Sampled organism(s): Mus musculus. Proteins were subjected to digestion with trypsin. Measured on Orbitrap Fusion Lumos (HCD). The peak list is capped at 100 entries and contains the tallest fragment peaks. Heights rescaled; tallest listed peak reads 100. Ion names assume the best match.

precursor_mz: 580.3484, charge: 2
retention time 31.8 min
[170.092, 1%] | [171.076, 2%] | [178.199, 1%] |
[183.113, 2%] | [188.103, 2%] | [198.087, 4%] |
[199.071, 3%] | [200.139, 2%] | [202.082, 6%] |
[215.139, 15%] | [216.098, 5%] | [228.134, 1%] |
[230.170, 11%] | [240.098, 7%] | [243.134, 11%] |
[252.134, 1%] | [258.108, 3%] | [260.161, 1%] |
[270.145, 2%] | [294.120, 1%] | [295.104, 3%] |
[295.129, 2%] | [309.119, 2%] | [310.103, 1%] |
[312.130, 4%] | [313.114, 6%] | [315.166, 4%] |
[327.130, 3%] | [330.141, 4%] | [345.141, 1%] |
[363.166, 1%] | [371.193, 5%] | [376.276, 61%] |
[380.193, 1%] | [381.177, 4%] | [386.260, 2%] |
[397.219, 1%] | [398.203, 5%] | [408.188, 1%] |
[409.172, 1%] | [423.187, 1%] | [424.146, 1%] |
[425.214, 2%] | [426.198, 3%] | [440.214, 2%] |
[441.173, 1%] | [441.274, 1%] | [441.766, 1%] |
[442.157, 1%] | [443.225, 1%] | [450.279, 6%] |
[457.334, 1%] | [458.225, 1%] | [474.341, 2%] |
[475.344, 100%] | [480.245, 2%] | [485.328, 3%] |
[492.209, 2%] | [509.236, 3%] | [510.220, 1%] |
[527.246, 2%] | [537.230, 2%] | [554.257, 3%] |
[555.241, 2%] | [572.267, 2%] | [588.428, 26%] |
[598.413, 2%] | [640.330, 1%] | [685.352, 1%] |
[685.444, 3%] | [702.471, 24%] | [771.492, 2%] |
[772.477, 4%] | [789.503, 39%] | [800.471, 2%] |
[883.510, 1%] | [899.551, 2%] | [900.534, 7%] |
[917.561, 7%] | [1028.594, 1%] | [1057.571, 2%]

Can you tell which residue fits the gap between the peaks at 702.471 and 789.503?
The difference is 87.032, which corresponds to serine (S), residue mass 87.032.

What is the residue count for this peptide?
Its length is 8 residues.

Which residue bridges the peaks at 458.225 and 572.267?
The gap amounts to 114.042; the matching residue is asparagine (N) at residue mass 114.043.

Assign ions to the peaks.
376.276 -> y1 +K[TMT6plex] | 475.344 -> y2 +V | 588.428 -> y3 +I | 702.471 -> y4 +N | 789.503 -> y5 +S | 917.561 -> y6 +Q | 243.134 -> b2 +LE | 371.193 -> b3 +Q | 458.225 -> b4 +S | 572.267 -> b5 +N | 685.352 -> b6 +I | 457.334 -> y2-H2O | 685.444 -> y4-NH3 | 771.492 -> y5-H2O | 772.477 -> y5-NH3 | 899.551 -> y6-H2O | 900.534 -> y6-NH3 | 450.279 -> y6-H2O++ | 1028.594 -> y7-H2O | 440.214 -> b4-H2O | 554.257 -> b5-H2O | 555.241 -> b5-NH3 | 215.139 -> a2 | 188.103 -> internal QS-CO | 198.087 -> internal QS-H2O | 200.139 -> internal NI-CO | 202.082 -> internal SN | 216.098 -> internal QS | 228.134 -> internal NI | 240.098 -> internal EQ-H2O | 258.108 -> internal EQ | 312.130 -> internal QSN-H2O | 315.166 -> internal SNI | 327.130 -> internal EQS-H2O | 330.141 -> internal QSN | 345.141 -> internal EQS | 443.225 -> internal QSNI | 230.170 -> intact tag

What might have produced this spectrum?
LEQSNIVK[TMT6plex]
Estimated confidence: very strong, 99%
Also possible: none in contention

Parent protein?
Peptidyl-prolyl cis-trans isomerase FKBP4 (Fkbp4, P30416), residues 267 to 274.

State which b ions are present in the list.
b2, b3, b4, b5 and b6.

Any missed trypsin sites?
Count: 0.